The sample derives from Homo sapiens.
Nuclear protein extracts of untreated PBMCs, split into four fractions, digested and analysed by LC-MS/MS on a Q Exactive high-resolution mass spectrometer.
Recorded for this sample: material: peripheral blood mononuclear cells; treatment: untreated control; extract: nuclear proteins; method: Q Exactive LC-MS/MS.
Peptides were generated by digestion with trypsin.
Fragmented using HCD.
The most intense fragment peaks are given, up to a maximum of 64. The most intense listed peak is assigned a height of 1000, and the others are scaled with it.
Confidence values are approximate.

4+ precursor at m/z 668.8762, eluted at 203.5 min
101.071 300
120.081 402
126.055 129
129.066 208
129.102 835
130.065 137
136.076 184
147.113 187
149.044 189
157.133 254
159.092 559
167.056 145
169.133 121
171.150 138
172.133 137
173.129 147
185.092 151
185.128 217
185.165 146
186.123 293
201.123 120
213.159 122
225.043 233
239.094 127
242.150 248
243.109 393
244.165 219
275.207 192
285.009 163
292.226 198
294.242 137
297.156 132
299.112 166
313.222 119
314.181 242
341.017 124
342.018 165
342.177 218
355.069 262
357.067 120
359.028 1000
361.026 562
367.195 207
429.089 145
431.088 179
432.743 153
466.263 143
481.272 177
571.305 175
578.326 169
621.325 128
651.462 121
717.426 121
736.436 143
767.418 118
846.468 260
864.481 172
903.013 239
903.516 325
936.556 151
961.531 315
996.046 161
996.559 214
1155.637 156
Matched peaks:
- 147.11: y1
- 275.21: y2
- 736.44: y6
- 936.56: y8
- 717.43: y13(2+)
- 846.47: y15(2+)
- 903.01: y16(2+)
- 996.05: y17(2+)
- 129.07: b2
- 243.11: b3
- 342.18: b4
- 129.10: y1-H2O
- 101.07: a2
- 314.18: a4
- 242.15: int IAG
- 313.22: int ALK
- 136.08: Y immonium
- 159.09: W immonium
- 903.52: y16(2+) M+1
Best hit: GANVIAGVWLEEAGQKLSIYNALKK [90%]
Elemental formula: C122H198N32O35
Intensity explained: 36%
From protein: Plectin (PLEC, Q15149)
Location: 3159-3183
Observed mass: 2671.476 Da